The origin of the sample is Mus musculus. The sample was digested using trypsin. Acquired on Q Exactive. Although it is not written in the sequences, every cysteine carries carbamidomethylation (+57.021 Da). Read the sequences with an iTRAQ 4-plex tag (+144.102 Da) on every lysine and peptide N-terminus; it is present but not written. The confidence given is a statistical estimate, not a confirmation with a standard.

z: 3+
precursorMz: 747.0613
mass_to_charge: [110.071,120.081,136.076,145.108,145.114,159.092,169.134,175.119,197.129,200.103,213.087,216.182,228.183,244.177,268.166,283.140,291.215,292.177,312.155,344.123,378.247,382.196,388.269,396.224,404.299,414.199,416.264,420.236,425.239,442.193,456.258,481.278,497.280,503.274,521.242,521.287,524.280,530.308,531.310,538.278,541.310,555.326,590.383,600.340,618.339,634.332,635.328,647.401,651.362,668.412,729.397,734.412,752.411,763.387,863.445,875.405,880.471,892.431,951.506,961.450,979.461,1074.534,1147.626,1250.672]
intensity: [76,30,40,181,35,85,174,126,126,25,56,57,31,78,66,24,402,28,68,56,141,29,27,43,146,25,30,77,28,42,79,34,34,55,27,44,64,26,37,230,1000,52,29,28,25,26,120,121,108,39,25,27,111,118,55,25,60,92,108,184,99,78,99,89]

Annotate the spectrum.
y1 +K at 291.215, y2 +S at 378.247, y3 +C at 538.278, y4 +L at 651.362, y5 +T at 752.411, y6 +Q at 880.471, y7 +A at 951.506, y9 +PV at 1147.626, b1 +F at 292.177, b2 +Q at 420.236, b3 +T at 521.287, b4 +N at 635.328, b5 +Q at 763.387, b6 +E at 892.431, b7 +S at 979.461, y4-NH3 at 634.332, y6-NH3 at 863.445, b3-H2O at 503.274, b6-NH3 at 875.405, b7-H2O at 961.450, b8-H2O at 1074.534, PV-CO internal at 169.134, PV internal at 197.129, AQ internal at 200.103, PVA internal at 268.166, PVAQ internal at 396.224, immonium F at 120.081, cleaved tag at 145.108

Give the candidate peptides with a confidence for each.
  FQTNQESLPVAQTLCSK (secure)

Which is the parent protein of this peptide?
Anthrax toxin receptor-like (Antxrl, Q8BVM2), residues 565 to 581.